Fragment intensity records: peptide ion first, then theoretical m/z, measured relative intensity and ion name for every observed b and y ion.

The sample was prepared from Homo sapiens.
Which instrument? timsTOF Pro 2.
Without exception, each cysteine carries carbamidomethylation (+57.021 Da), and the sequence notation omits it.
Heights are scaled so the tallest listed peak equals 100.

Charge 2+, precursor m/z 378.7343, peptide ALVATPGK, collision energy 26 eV
204.134(9) = y2,284.197(4) = b3
301.187(100) = y3,355.234(2) = b4
402.235(45) = y4,456.282(1) = b5
473.272(46) = y5,572.340(73) = y6
685.424(5) = y7

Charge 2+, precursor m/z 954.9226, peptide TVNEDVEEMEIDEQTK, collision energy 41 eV
315.166(86) = b3,376.219(53) = y3
444.209(100) = b4,559.236(46) = b5
620.289(98) = y5,658.304(76) = b6
733.373(80) = y6,787.347(41) = b7
862.415(78) = y7,916.389(20) = b8
993.456(47) = y8,1047.430(46) = b9
1122.498(36) = y9,1176.473(17) = b10
1251.541(37) = y10

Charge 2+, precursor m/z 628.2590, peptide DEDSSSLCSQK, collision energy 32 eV
245.077(79) = b2,447.136(33) = b4
522.234(70) = y4,635.318(12) = y5
722.350(36) = y6,809.382(35) = y7
896.414(100) = y8,1011.441(15) = y9

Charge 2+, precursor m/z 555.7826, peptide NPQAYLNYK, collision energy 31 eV
310.176(66) = y2,340.162(66) = b3
411.199(46) = b4,424.219(51) = y3
537.303(100) = y4,574.262(53) = b5
687.346(12) = b6,700.366(82) = y5
771.404(80) = y6,899.462(37) = y7

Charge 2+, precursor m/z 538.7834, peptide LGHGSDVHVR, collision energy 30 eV
308.172(49) = b3,411.246(24) = y3
510.315(23) = y4,567.252(26) = b6
625.342(27) = y5,666.321(15) = b7
712.374(16) = y6,769.395(100) = y7
906.454(7) = y8,963.476(13) = y9

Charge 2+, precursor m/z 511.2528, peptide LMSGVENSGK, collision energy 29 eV
245.132(22) = b2,291.166(39) = y3
389.185(30) = b4,405.209(19) = y4
534.252(44) = y5,633.320(27) = y6
690.342(47) = y7,777.374(100) = y8
908.414(24) = y9

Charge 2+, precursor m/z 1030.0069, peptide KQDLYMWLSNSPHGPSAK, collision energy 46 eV
257.161(15) = b2,372.188(46) = b3
459.256(43) = y5,485.272(15) = b4
648.335(58) = b5,693.368(100) = y7
779.376(35) = b6,780.400(69) = y8
965.455(34) = b7,981.475(20) = y10

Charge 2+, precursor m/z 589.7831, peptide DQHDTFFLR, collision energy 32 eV
244.093(5) = b2,288.203(7) = y2
381.152(28) = b3,435.271(18) = y3
496.179(19) = b4,582.340(23) = y4
597.226(9) = b5,683.388(57) = y5
744.295(7) = b6,798.414(100) = y6
891.363(1) = b7,935.473(26) = y7
1004.447(4) = b8

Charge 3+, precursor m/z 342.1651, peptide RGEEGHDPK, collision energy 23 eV
244.166(40) = y2,333.651(35) = b6^2
343.172(62) = b3,359.193(24) = y3
391.165(38) = b7^2,406.183(22) = y7^2
439.691(28) = b8^2,472.215(37) = b4
529.237(100) = b5,553.273(22) = y5
666.295(17) = b6,781.322(5) = b7

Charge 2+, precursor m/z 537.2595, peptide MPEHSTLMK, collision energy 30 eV
278.153(13) = y2,358.143(57) = b3
391.237(13) = y3,492.285(100) = y4
495.202(64) = b4,579.317(63) = y5
582.234(49) = b5,683.282(51) = b6
716.376(99) = y6,796.366(68) = b7
845.419(95) = y7,927.406(13) = b8
942.471(76) = y8

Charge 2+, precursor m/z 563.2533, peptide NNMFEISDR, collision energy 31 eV
229.093(45) = b2,290.146(9) = y2
360.134(31) = b3,377.178(35) = y3
490.262(87) = y4,507.202(16) = b4
619.305(84) = y5,749.329(16) = b6
766.373(100) = y6,897.413(51) = y7
1011.456(10) = y8

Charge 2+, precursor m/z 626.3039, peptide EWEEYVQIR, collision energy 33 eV
288.203(27) = y2,316.129(29) = b2
416.262(30) = y3,445.172(17) = b3
515.330(28) = y4,574.214(5) = b4
678.393(100) = y5,737.278(5) = b5
807.436(38) = y6,936.479(28) = y7
964.405(17) = b7